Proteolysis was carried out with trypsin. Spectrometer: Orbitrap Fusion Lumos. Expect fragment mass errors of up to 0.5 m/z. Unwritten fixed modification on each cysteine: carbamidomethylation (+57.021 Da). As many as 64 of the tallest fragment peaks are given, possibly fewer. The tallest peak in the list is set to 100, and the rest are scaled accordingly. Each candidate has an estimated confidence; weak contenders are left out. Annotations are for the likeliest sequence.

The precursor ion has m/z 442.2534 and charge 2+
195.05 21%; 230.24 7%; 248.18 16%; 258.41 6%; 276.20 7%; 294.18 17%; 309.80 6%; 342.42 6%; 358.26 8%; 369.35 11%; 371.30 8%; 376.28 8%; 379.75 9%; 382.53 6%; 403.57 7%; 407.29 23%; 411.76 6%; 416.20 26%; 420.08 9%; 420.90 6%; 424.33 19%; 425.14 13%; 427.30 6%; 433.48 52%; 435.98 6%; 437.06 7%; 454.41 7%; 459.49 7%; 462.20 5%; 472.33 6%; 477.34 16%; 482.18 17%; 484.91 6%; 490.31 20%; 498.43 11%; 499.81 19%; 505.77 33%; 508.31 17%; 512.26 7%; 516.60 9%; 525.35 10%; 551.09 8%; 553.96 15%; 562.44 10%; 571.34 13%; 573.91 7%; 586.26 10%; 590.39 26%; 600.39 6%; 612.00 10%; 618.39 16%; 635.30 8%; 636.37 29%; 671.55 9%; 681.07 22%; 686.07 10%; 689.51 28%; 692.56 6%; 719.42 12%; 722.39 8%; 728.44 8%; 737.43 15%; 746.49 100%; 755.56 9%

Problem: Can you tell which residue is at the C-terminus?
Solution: Lysine, i.e. K.

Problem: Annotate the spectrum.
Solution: y2 (248.18), y3 (376.28), y4 (477.34), y5 (590.39), y6 (689.51), y7 (746.49), b2 (195.05), b3 (294.18), b4 (407.29), b5 (508.31), b6 (636.37), b7 (737.43), y3-H2O (358.26), y7-H2O (728.44), b3-H2O (276.20), b5-H2O (490.31), b6-H2O (618.39), b7-H2O (719.42), precursor-H2O 2+ (433.48)

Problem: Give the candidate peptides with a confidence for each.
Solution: HGVLTQTK
Reliability: 99%

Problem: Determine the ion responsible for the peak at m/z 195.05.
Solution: m/z: 195.05 | Ion: b2 | Description: the first 2 residues (HG), charge 1+

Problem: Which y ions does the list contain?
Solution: y2, y3, y4, y5, y6 and y7.

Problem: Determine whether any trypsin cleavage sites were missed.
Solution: No missed sites.

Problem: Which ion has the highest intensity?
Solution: Ion y7 is the peak at m/z 746.49: the last 7 residues (GVLTQTK), charge 1+.